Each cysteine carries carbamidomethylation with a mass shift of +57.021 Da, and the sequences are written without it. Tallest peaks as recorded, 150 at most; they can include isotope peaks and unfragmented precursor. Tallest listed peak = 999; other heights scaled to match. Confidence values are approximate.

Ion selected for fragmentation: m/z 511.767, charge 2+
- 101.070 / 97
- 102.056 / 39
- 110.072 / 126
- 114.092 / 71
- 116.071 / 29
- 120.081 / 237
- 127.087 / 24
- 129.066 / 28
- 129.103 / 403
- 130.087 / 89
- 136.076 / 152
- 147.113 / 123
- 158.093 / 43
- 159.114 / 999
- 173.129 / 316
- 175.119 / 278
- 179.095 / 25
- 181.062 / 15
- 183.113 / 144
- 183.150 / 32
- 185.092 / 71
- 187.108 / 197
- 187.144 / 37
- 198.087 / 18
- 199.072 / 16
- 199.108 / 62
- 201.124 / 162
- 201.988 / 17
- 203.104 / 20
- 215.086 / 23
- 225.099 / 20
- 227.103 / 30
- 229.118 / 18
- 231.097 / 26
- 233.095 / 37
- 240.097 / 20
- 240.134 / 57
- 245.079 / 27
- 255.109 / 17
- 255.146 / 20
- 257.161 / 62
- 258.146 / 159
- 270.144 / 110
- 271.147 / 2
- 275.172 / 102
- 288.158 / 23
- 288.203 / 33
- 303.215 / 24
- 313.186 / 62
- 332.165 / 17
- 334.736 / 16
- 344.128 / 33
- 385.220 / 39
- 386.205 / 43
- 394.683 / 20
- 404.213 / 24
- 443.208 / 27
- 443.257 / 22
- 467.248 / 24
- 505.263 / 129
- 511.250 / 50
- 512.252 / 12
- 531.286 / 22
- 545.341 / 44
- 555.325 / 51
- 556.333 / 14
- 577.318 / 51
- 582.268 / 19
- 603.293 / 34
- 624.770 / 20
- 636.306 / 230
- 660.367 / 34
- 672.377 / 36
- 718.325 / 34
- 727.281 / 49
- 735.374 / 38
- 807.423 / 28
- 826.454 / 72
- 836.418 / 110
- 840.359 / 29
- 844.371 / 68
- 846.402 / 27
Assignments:
* 159.11 = a2
* 129.10 = y1-18
* 636.31 = y5
* 187.11 = b2
* 258.15 = y2-17
* 505.26 = y4
* 147.11 = y1
* 836.42 = y7
* 270.14 = b3-18
* 275.17 = y2
* 101.07 = immonium Q
* 130.09 = y1-17
* 257.16 = y2-18
* 386.21 = y3-18
* 102.06 = immonium E
* 735.37 = y6
* 404.21 = y3
* 288.16 = b3
* 332.17 = int. TVM
* 271.15 = b3-18 iso1
Peptide candidates: {"SVTVMTEQK": 0.99}
Mods: none; Chemical formula: C42H75N11O16S; Theoretical neutral mass: 1021.5114 Da; Matched intensity: 48%; Backbone bonds with an ion: 7 of 8; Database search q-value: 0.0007

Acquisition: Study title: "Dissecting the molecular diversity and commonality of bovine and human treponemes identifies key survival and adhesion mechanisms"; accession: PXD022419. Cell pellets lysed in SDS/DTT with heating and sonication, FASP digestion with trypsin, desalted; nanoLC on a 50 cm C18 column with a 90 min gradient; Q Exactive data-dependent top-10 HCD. Recorded for this sample: organism: Treponema sp. T19; material: cell pellet. Protease: trypsin. Tandem mass spectra were obtained on Q Exactive.